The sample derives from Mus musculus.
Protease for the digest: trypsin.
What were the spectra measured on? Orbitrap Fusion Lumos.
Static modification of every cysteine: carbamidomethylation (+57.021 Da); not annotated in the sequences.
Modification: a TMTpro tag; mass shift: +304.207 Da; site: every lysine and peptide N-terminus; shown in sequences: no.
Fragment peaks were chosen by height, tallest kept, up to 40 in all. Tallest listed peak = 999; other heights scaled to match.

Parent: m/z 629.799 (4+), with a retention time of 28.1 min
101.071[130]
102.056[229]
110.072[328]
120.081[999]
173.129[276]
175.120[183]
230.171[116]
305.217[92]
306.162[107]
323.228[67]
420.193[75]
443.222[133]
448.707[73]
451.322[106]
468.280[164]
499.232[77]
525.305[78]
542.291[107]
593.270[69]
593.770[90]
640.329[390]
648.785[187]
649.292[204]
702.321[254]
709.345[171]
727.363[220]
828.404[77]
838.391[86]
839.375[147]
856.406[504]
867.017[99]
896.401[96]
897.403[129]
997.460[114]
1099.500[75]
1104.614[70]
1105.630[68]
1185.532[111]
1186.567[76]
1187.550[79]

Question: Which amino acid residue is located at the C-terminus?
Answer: That is arginine (R).

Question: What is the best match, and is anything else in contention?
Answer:
1. YGDSEFTVQSTTGHCVHMR	confident, 99%

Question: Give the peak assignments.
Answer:
- y1, 175.12
- y2, 306.16
- y3, 443.22
- y4, 542.29
- y5, 702.32
- y6, 839.38
- y6^2+, 420.19
- y7, 896.40
- y7^2+, 448.71
- y8, 997.46
- y8^2+, 499.23
- y10, 1185.53
- y10^2+, 593.27
- b1, 468.28
- b2, 525.31
- b3, 640.33
- b4, 727.36
- b5, 856.41
- y11-NH3^2+, 648.79
- b4-H2O, 709.35
- b5-H2O, 838.39
- immonium Q, 101.07
- immonium E, 102.06
- immonium H, 110.07
- immonium F, 120.08
- intact tag, 305.22
- y10^2+ iso1, 593.77
- y11-NH3^2+ iso1, 649.29

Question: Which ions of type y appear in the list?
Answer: y1, y2, y3, y4, y5, y6, y7, y8 and y10.